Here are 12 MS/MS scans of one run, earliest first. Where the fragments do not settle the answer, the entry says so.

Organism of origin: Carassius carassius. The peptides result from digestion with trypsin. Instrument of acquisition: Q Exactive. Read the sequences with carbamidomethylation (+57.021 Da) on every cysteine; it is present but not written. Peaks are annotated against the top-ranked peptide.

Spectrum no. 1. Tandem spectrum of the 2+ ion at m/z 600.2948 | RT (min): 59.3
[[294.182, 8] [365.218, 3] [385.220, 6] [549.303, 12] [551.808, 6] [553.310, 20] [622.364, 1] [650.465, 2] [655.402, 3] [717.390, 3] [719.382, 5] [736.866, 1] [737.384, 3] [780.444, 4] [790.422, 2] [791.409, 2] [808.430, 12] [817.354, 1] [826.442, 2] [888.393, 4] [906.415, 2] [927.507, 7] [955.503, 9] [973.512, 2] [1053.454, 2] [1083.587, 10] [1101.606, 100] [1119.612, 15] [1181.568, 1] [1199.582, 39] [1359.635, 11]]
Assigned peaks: 294.182 y2, 365.218 y3, 549.303 y5, 385.220 b3, 906.415 b8, 717.390 y7-H3PO4, 553.310 b5-H3PO4, 817.354 b7-H2O, 808.430 b8-H3PO4, 888.393 b8-H2O, 955.503 b9-H3PO4, 1199.582 prec
Sequence: RIDVS[Phospho]PSAFK
Conf.: 0.99
Alternative assignments: none in contention
Elemental formula: C50H83N14O18P
Monoisotopic mass: 1198.5747 Da
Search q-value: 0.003
Precursor neutral mass: 1198.575 Da
Residues whose order the peaks leave open: R1-D3, V4-S5, P6-S7, F9-K10

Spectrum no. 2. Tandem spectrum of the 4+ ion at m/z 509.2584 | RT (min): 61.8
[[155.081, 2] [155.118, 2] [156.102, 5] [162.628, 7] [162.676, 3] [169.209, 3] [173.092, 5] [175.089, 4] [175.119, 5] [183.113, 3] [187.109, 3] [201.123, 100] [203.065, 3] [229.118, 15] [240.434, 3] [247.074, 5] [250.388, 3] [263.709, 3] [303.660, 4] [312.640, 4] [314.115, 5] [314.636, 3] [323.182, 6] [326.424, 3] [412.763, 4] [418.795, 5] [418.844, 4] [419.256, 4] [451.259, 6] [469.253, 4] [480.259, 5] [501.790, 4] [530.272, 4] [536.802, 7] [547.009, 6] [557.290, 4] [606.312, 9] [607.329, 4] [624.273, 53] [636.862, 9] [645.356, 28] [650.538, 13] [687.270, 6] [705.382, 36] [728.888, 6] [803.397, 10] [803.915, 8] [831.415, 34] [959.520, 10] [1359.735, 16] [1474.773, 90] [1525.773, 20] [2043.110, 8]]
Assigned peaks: 419.256 y4, 645.356 y6, 323.182 y6(2+), 831.415 y8, 959.520 y9, 480.259 y9(2+), 536.802 y10(2+), 636.862 y12(2+), 1359.735 y13, 1474.773 y14, 803.397 y15(2+), 229.118 b2, 728.888 y14-H2O(2+), 201.123 a2, 203.065 DS internal, 247.074 MD internal
Sequence: DIEAMDSSILKGEPESGKK
Conf.: 0.99
Alternative assignments: none in contention
Elemental formula: C85H144N22O33S
Monoisotopic mass: 2032.9987 Da
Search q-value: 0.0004
Precursor neutral mass: 2033.004 Da
Residues whose order the peaks leave open: D1-I2, E3-A4, S8-I9, G12-E13, P14-E15, S16-K19

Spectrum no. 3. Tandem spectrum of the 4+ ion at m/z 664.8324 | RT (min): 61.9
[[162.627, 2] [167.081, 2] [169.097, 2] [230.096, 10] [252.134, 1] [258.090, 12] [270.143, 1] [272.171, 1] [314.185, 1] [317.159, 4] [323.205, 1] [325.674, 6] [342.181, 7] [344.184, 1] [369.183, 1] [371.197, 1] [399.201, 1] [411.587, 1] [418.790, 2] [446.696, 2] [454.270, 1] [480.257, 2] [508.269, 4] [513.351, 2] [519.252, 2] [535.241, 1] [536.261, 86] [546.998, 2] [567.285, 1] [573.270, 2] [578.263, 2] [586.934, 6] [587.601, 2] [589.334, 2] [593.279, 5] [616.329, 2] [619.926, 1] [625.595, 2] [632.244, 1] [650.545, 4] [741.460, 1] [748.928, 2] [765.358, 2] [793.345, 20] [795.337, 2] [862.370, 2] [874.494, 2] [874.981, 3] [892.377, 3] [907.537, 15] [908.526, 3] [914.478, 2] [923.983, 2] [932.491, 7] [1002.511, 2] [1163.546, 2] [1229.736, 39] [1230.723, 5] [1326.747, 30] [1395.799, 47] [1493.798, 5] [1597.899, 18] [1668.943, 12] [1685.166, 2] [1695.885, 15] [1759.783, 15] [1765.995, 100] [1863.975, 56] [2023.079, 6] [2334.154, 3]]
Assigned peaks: 272.171 y2, 513.351 y4, 907.537 y8, 454.270 y8(2+), 1229.736 y11, 1493.798 y13, 1695.885 y15, 1863.975 y17, 932.491 y17(2+), 536.261 b5, 317.159 b6(2+), 793.345 b7, 1395.799 y13-H3PO4, 748.928 y14-H3PO4(2+), 1597.899 y15-H3PO4, 1668.943 y16-H3PO4, 1765.995 y17-H3PO4, 923.983 y17-NH3(2+), 2023.079 y19-H3PO4, 508.269 a5, 169.097 PA internal, 230.096 PC-CO internal, 252.134 GPP internal, 258.090 PC internal, 270.143 PAT internal, 323.205 PPK internal, 342.181 PPF internal, 399.201 GPPF internal
Sequence: HGPPFPCPATTPS[Phospho]PPKPAPELKPR
Conf.: 0.85
Alternative assignments: another sequence or form (confidence 0.15)
Elemental formula: C118H183N32O34PS
Monoisotopic mass: 2655.3033 Da
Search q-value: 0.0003
Precursor neutral mass: 2655.300 Da
Residues whose order the peaks leave open: H1-F5, P8-A9, P12-S13, P14-K16, P17-E20, L21-K22, P23-R24

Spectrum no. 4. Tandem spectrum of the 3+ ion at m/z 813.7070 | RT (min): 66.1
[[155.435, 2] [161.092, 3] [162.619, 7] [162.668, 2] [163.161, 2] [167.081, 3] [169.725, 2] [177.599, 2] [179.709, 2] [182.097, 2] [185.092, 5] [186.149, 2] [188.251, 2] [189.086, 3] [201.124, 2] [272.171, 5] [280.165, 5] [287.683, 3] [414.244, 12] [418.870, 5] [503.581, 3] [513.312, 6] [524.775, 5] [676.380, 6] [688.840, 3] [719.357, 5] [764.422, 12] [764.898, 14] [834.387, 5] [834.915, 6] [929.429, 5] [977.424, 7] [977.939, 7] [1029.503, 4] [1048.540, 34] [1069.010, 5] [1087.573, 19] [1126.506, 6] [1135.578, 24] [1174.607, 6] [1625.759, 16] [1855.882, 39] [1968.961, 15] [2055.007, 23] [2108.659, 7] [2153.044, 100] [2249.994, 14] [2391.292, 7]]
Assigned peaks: 272.171 y2, 414.244 y4, 513.312 y5, 676.380 y6, 1048.540 y10, 524.775 y10(2+), 1135.578 y11, 977.424 y18(2+), 189.086 b2, 1855.882 y18-H3PO4, 1968.961 y19-H3PO4, 2153.044 y21-H3PO4, 161.092 a2, 167.081 PS-H2O internal, 185.092 PS internal, 201.124 SL internal
Sequence: STPSLSTYS[Phospho]DGKSPSSTYVAAPR
Conf.: 0.30
Alternative assignments: STPSLST[Phospho]YSDGKSPSSTYVAAPR (confidence 0.30); STPSLS[Phospho]TYSDGKSPSSTYVAAPR (confidence 0.20); STPSLSTY[Phospho]SDGKSPSSTYVAAPR (confidence 0.05); another sequence or form (confidence 0.15)
The doubt is over which residue is modified.
Precursor neutral mass: 2438.099 Da

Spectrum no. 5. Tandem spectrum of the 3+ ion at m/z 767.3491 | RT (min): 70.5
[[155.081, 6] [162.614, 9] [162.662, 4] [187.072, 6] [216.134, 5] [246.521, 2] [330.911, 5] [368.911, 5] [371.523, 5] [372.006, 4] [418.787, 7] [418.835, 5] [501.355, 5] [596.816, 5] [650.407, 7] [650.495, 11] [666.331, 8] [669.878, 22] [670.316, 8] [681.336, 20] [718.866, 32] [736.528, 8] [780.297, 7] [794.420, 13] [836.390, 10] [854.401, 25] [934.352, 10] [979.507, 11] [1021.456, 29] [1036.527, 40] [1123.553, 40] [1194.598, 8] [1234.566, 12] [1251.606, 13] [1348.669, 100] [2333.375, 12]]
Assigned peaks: 681.336 y5, 794.420 y6, 979.507 y8, 1036.527 y9, 1123.553 y10, 1194.598 y11, 1251.606 y12, 1348.669 y13, 216.134 b2, 1234.566 y12-NH3, 666.331 y13-NH3(2+), 670.316 b8-H3PO4, 854.401 b10-H3PO4, 934.352 b10-H2O, 155.081 GP internal
Sequence: SKS[Phospho]VDGGGPSPGASGGQLCQFVK
Conf.: 0.70
Alternative assignments: SKSVDGGGPS[Phospho]PGASGGQLCQFVK (confidence 0.10); S[Phospho]KSVDGGGPSPGASGGQLCQFVK (confidence 0.10)
The doubt is over which residue is modified.
Precursor neutral mass: 2299.025 Da

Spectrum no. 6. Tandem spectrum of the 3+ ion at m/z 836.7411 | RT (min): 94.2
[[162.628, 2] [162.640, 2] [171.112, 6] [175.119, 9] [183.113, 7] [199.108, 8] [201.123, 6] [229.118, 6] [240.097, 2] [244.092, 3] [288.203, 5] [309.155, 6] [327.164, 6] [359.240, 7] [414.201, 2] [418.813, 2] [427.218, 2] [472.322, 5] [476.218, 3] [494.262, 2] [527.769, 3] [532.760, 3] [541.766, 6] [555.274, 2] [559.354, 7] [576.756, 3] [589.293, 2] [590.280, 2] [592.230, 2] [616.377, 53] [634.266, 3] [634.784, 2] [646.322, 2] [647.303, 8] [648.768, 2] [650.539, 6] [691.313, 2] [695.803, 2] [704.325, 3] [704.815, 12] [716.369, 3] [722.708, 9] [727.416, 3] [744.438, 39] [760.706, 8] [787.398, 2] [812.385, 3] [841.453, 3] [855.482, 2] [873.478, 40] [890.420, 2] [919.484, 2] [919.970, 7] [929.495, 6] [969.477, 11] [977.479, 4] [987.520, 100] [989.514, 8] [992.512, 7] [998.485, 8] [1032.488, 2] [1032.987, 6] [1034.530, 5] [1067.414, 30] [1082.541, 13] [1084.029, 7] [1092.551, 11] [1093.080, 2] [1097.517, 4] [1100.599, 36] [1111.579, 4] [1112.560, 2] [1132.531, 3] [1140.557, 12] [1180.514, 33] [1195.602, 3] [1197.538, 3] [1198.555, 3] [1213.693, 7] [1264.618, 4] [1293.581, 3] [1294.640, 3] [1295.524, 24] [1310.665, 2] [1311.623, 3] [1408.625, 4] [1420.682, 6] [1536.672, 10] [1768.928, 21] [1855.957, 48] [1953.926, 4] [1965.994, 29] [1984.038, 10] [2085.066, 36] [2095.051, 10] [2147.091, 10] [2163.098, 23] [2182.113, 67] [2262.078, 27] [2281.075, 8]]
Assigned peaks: 175.119 y1, 288.203 y2, 359.240 y3, 472.322 y4, 559.354 y5, 616.377 y6, 744.438 y7, 873.478 y8, 987.520 y9, 494.262 y9(2+), 1100.599 y10, 1213.693 y11, 1953.926 y17, 977.479 y17(2+), 1140.557 y20(2+), 760.706 y20(3+), 229.118 b2, 427.218 b4, 555.274 b5, 1295.524 b11, 1408.625 b12, 704.815 b12(2+), 727.416 y7-NH3, 855.482 y8-H2O, 841.453 y15-H3PO4(2+), 1768.928 y16-H3PO4, 1855.957 y17-H3PO4, 1984.038 y18-H3PO4, 992.512 y18-H3PO4(2+), 1032.488 y18-H2O(2+), 1032.987 y18-NH3(2+), 2085.066 y19-H3PO4, 2182.113 y20-H3PO4, 2262.078 y20-H2O, 1197.538 b11-H3PO4, 695.803 b12-H2O(2+), 201.123 a2, 171.112 PT-CO internal, 199.108 PT internal, 244.092 EN internal, 309.155 PTQ-H2O internal, 327.164 PTQ internal
Sequence: LDPTQSSS[Phospho]RENLLNEQGSIALR
Conf.: 0.90
Alternative assignments: LDPTQSS[Phospho]SRENLLNEQGSIALR (confidence 0.05)
The doubt is over which residue is modified.
Elemental formula: C100H171N32O41P
Monoisotopic mass: 2507.2017 Da
Precursor neutral mass: 2507.201 Da
Residues whose order the peaks leave open: L1-D2, P3-T4, S6-N11

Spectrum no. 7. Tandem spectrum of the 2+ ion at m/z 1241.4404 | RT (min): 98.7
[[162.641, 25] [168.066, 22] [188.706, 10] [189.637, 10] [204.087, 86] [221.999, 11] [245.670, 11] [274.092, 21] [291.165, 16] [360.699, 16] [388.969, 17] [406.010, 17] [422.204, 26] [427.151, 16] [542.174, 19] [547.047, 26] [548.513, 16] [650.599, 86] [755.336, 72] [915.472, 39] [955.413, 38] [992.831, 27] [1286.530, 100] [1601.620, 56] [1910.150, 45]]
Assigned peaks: 291.165 y3, 422.204 y4, 755.336 y7, 955.413 y9, 1601.620 y15
Sequence: SSCSEYS[Phospho]PSMDSEAEGFEMGSK
Conf.: 0.35
Alternative assignments: S[Phospho]SCSEYSPSMDSEAEGFEMGSK (confidence 0.25); SSCS[Phospho]EYSPSMDSEAEGFEMGSK (confidence 0.10); SS[Phospho]CSEYSPSMDSEAEGFEMGSK (confidence 0.10); another sequence or form (confidence 0.20)
The doubt is over which residue is modified.
Precursor neutral mass: 2480.866 Da

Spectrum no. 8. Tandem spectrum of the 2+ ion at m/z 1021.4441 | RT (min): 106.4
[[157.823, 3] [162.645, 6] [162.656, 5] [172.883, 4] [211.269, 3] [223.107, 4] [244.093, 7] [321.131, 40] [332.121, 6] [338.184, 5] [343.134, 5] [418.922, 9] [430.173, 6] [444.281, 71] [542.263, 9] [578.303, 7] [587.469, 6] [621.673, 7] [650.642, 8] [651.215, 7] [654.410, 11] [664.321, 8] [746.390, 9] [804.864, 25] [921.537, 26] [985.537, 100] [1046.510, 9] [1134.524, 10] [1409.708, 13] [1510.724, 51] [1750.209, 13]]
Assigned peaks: 444.281 y4, 654.410 y6, 985.537 y9, 1409.708 y13, 921.537 y9-CH4SO, 244.093 b3-H3PO4, 542.263 PM[Oxidation]SPI internal
Sequence: S[Phospho]SSFGSSSSYPM[Oxidation]SPIPSIK
Conf.: 0.25
Alternative assignments: SSS[Phospho]FGSSSSYPM[Oxidation]SPIPSIK (confidence 0.25); SS[Phospho]SFGSSSSYPM[Oxidation]SPIPSIK (confidence 0.15); SSSFGS[Phospho]SSSYPM[Oxidation]SPIPSIK (confidence 0.15); another sequence or form (confidence 0.20)
The doubt is over which residue is modified.
Precursor neutral mass: 2040.874 Da

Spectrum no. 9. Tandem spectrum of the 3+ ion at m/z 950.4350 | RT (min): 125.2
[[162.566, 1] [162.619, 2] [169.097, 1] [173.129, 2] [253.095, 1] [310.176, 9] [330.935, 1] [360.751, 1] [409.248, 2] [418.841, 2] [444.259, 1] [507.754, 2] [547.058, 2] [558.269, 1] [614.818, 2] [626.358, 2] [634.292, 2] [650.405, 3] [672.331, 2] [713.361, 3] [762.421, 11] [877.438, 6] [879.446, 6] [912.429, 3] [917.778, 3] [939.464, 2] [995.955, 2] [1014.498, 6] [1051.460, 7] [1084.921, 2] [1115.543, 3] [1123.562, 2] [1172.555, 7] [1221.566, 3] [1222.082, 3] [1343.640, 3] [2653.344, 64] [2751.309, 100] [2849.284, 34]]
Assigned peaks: 310.176 y2, 409.248 y3, 762.421 y7, 877.438 y8, 1014.498 y9, 507.754 y9(2+), 1115.543 y10, 558.269 y10(2+), 614.818 y11(2+), 1343.640 y12, 672.331 y12(2+), 444.259 b4, 626.358 b6-H3PO4, 1051.460 b10-H3PO4, 1221.566 b23-H3PO4(2+), 173.129 a2, 917.778 prec-H3PO4(3+), 2849.284 prec
Sequence: SISRIS[Phospho]SGS[Phospho]NPFLDITHDPNAAVYK
Conf.: 0.30
Alternative assignments: SISRIS[Phospho]S[Phospho]GSNPFLDITHDPNAAVYK (confidence 0.30); SISRISS[Phospho]GS[Phospho]NPFLDITHDPNAAVYK (confidence 0.20); another sequence or form (confidence 0.20)
The doubt is over which residue is modified.
Precursor neutral mass: 2848.283 Da

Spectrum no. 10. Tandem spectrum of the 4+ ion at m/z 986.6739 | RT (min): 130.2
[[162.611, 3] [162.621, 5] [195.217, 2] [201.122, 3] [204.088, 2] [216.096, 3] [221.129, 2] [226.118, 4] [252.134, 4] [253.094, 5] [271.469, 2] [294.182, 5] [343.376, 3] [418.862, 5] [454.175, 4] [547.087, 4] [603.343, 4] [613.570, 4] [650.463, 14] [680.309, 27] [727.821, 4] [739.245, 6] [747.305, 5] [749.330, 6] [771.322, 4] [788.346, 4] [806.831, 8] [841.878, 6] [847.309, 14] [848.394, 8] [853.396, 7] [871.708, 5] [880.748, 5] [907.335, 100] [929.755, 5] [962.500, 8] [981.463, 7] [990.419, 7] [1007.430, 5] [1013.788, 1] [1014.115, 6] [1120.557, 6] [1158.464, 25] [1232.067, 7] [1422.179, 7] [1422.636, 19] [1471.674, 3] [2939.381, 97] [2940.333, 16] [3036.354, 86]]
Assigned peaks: 294.182 y2, 680.309 y5, 847.309 y6, 2940.333 y25, 747.305 b8, 907.335 b9, 454.175 b9(2+), 1158.464 b12, 749.330 y6-H3PO4, 848.394 y7-H3PO4, 1232.067 y21-H3PO4(2+), 2939.381 y26-H3PO4, 226.118 PQ internal, 252.134 PPG internal, 253.094 HD internal
Sequence: APHDGPDGCPPGPQGQLFDTTHDVDLCLVS[Phospho]PCEFK
Conf.: 0.90
Alternative assignments: none in contention
Elemental formula: C166H248N45O59PS3
Monoisotopic mass: 3942.6689 Da
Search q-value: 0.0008
Precursor neutral mass: 3942.666 Da
Residues whose order the peaks leave open: A1-G8, P11-G12, P13-V29, P31-E33, F34-K35

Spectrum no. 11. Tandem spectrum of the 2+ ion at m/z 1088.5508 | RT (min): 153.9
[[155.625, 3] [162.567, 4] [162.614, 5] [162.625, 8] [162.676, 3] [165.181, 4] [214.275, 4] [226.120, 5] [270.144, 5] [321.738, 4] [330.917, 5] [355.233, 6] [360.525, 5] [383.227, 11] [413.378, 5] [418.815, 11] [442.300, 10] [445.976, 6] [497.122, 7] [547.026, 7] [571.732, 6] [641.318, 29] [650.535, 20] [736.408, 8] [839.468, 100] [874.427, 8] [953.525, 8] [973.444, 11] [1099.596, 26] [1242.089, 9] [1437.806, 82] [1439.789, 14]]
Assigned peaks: 442.300 y4, 839.468 y8, 1099.596 y10, 1437.806 y13, 270.144 b3-H3PO4, 383.227 b4-H3PO4, 641.318 b6-H3PO4, 226.120 PQ internal
Sequence: S[Phospho]ISIEEPQLFIPDNAPVVK
Conf.: 0.65
Alternative assignments: SIS[Phospho]IEEPQLFIPDNAPVVK (confidence 0.20)
The doubt is over which residue is modified.
Precursor neutral mass: 2175.087 Da

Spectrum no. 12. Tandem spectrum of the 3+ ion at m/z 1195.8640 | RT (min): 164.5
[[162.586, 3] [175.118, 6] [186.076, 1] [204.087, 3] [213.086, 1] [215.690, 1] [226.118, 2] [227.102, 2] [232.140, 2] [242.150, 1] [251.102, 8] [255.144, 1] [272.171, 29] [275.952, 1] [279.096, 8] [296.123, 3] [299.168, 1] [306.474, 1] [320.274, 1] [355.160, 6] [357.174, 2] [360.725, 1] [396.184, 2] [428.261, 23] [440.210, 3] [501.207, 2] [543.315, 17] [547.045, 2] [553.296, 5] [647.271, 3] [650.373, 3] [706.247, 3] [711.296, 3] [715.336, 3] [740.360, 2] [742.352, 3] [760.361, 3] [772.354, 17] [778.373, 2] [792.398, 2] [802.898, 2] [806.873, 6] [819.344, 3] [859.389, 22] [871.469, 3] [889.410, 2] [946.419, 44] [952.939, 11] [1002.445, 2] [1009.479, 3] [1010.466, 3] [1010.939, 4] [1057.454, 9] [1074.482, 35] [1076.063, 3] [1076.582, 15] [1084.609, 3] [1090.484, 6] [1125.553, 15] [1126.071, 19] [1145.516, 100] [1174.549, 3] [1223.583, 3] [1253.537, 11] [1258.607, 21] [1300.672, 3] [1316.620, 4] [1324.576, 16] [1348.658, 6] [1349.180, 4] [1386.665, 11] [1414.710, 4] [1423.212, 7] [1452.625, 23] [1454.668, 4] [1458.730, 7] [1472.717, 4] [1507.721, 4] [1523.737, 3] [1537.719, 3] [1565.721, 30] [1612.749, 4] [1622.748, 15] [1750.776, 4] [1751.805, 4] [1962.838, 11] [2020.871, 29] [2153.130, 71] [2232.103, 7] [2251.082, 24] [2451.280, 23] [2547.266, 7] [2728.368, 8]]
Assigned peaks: 175.118 y1, 272.171 y2, 428.261 y4, 715.336 y7, 772.354 y8, 859.389 y9, 946.419 y10, 1074.482 y11, 1145.516 y12, 1258.607 y13, 1386.665 y14, 1612.749 y16, 806.873 y16(2+), 2020.871 y20, 1010.939 y20(2+), 279.096 b2, 711.296 b6, 1090.484 b9, 1253.537 b10, 1324.576 b11, 1452.625 b12, 1565.721 b13, 1622.748 b14, 255.144 y2-NH3, 1057.454 y11-NH3, 251.102 a2, 1537.719 a13, 227.102 PE internal, 242.150 QL internal, 299.168 QLG internal, 355.160 PEQ internal, 501.207 EHYA internal, 706.247 PSS[Phospho]PEQ internal
Sequence: DYLGDFIEHYAQLGPSS[Phospho]PEQIAQSSGGDDGVPR
Conf.: 0.80
Alternative assignments: DYLGDFIEHYAQLGPS[Phospho]SPEQIAQSSGGDDGVPR (confidence 0.20)
The doubt is over which residue is modified.
Precursor neutral mass: 3584.570 Da